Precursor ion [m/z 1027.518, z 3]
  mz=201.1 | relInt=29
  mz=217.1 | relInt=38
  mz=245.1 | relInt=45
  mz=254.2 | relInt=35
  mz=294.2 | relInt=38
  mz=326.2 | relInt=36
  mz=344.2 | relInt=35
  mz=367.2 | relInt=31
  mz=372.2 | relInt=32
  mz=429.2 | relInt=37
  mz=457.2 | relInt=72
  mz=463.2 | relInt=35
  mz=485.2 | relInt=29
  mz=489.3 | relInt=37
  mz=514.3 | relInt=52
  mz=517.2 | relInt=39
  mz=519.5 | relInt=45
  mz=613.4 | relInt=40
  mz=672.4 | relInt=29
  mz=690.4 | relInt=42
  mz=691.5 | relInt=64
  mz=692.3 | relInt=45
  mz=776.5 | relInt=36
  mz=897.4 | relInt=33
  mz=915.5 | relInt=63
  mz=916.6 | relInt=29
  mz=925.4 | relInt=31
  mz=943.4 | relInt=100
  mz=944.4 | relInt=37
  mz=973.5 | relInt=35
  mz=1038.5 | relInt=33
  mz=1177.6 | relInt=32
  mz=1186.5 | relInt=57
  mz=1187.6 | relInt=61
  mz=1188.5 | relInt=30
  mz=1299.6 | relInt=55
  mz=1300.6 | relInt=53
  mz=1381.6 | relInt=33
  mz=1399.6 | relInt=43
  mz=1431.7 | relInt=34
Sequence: unknown
Measured neutral mass: 3079.532 Da

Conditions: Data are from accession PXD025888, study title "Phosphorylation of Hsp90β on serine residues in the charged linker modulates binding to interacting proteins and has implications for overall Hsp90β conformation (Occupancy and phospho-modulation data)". Species sampled: Homo sapiens. Instrument | Orbitrap Fusion. Low-resolution MS/MS; allow 0.5 m/z on fragment masses.